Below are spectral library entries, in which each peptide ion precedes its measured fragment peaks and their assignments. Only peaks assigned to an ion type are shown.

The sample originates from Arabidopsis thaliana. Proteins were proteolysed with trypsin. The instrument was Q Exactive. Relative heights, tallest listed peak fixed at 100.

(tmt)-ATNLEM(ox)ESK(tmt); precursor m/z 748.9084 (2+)
230.170 100 cleaved tag
273.212 18 a1
301.207 18 b1
376.276 41 y1
402.256 15 b2
463.308 7 y2
488.302 6 a3
516.299 24 b3
675.388 18 y4-CH4SO
716.906 30 precursor-CH4SO²⁺
717.407 36 precursor-CH4SO²⁺ iso1
758.427 16 b5
804.428 7 y5-CH4SO
Match confidence: very strong

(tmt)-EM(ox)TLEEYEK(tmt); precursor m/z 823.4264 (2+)
136.076 6 Imm-Y
230.170 100 cleaved tag
331.218 23 a1
359.212 17 b1
376.276 37 y1
505.319 4 y2
543.298 12 b3-CH4SO
668.383 5 y3
785.424 10 b5-CH4SO
791.427 19 precursor-CH4SO²⁺
797.427 6 y4
914.464 5 b6-CH4SO
1039.555 11 y6
Match confidence: very strong